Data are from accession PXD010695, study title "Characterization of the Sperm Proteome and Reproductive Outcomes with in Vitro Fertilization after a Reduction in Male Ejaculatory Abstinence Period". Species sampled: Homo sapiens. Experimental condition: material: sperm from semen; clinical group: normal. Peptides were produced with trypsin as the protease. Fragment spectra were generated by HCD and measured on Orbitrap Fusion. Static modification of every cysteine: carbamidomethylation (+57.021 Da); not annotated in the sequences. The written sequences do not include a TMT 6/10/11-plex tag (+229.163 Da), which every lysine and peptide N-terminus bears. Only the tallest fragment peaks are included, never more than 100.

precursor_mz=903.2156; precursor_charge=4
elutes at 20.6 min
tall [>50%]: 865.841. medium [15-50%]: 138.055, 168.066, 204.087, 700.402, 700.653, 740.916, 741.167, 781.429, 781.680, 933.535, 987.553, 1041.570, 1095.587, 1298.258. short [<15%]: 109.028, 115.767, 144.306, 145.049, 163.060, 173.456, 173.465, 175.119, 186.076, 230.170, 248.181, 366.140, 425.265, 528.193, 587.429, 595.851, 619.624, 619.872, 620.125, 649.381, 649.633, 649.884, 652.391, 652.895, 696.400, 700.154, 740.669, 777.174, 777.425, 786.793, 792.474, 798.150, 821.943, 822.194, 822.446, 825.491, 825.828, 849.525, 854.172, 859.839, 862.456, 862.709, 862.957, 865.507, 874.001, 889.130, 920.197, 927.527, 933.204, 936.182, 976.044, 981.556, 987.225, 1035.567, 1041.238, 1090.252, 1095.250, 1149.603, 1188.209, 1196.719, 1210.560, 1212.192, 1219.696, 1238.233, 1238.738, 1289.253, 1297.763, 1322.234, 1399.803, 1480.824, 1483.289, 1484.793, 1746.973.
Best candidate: KFDVNQLQN[Glycan:HexNAc2Hex5]TTIKR at M+1, fairly high, 90%
Chemical formula: C144[13C]12H261N28[15N]3O64; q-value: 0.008; Protein: Angiotensin-converting enzyme (ACE, P12821); Residues: 706-719; Neutral mass: 3608.833 Da (M+1 peak); Residues the ladder does not order: F2-D3, V4-Q6, Q8-K13
Peak annotations: 175.119 y(1); 587.429 b(1); 849.525 b(3); 425.265 b(3)^2; 595.851 b(6)^2; 652.391 b(7)^2; 138.055 HexNAc fragment; 168.066 HexNAc-2H2O; 186.076 HexNAc-H2O; 204.087 HexNAc; 366.140 HexHexNAc; 528.193 Hex2HexNAc; 649.633 Y1^4; 700.402 Y2^4; 740.916 Y3^4; 781.429 Y4^4; 798.150 Y0^3; 821.943 Y5^4; 865.841 Y1^3; 933.535 Y2^3; 987.553 Y3^3; 1041.570 Y4^3; 1095.587 Y5^3; 1196.719 Y0^2; 1298.258 Y1^2; 1399.803 Y2^2; 1480.824 Y3^2; 230.170 cleaved tag; 649.884 Y1^4 isotope; 652.895 b(7)^2 isotope; 700.653 Y2^4 isotope; 741.167 Y3^4 isotope; 781.680 Y4^4 isotope; 822.194 Y5^4 isotope; 822.446 Y5^4 2nd isotope